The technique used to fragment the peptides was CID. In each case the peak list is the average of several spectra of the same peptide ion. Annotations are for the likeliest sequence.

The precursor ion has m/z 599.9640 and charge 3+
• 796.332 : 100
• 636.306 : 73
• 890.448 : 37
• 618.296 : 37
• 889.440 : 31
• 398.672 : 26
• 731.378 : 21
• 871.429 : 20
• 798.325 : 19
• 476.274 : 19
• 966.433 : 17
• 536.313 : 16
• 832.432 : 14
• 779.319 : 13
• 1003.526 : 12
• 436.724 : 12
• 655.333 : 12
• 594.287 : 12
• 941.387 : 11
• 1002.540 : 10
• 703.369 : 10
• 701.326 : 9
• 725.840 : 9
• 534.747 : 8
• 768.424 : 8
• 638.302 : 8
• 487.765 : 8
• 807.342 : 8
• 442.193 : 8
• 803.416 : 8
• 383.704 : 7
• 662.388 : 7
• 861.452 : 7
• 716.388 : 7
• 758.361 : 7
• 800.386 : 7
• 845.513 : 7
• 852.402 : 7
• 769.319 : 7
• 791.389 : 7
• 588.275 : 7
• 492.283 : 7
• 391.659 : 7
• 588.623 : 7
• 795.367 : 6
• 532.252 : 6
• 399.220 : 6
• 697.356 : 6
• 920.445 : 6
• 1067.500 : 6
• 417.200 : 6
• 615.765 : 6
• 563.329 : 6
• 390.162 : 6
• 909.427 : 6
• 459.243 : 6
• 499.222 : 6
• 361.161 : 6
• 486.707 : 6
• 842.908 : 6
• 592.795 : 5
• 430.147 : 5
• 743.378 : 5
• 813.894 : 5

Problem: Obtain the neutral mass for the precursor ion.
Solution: Computed: 1796.870 Da. Method: (m/z − 1.00728) × 3.

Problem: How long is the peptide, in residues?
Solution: 15 residues.

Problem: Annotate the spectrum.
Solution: 390.162 y6-NH3 2+; 398.672 y6 2+; 459.243 y4-NH3; 476.274 y4; 594.287 parent-NH3 3+; 618.296 b5; 636.306 y5; 731.378 b6; 779.319 y6-NH3; 796.332 y6; 832.432 b7; 861.452 a8; 871.429 b8-H2O; 889.440 b8; 909.427 y7; 966.433 y8; 1002.540 b9; 1003.526 b9 isotope; 1067.500 y9

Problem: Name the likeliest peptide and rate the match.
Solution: FHIYGITGIC(cam)C(cam)STLR
Confidence: confident, 99%

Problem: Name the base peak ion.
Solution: The peak at m/z 796.332 is y6: the last 6 residues (CCSTLR), charge 1+.